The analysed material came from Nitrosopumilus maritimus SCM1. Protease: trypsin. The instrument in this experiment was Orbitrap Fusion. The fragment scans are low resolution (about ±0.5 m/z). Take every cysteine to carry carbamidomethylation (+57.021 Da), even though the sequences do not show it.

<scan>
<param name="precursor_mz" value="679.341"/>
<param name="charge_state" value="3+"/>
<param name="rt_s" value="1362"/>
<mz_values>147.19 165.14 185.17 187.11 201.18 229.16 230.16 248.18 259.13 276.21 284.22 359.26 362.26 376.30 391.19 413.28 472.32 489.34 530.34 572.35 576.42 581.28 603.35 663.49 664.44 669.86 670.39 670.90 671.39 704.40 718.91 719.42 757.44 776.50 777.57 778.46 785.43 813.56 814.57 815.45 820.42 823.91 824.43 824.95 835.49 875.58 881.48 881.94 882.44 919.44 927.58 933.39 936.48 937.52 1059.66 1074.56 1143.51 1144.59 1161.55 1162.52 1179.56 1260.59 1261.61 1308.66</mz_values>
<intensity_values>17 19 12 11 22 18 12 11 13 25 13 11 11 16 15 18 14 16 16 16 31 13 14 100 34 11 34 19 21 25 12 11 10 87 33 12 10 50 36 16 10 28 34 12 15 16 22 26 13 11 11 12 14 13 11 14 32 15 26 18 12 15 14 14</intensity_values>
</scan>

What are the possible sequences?
1. LDVDKDASDDSVISSIQTK (very strong)

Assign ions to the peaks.
147.19 -> y1, 201.18 -> a2, 229.16 -> b2, 248.18 -> y2, 359.26 -> y3-NH3, 376.30 -> y3, 472.32 -> y4-NH3, 489.34 -> y4, 572.35 -> b11-H2O^2, 576.42 -> y5, 581.28 -> b11^2, 663.49 -> y6, 664.44 -> y6 isotope, 757.44 -> b7, 776.50 -> y7, 777.57 -> y7 isotope, 875.58 -> y8, 936.48 -> b18-H2O^2, 1059.66 -> y10-H2O, 1074.56 -> b10, 1143.51 -> b11-H2O, 1144.59 -> b11-H2O isotope, 1161.55 -> b11, 1162.52 -> b11 isotope, 1260.59 -> b12, 1261.61 -> b12 isotope

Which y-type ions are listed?
y1, y2, y3, y4, y5, y6, y7 and y8.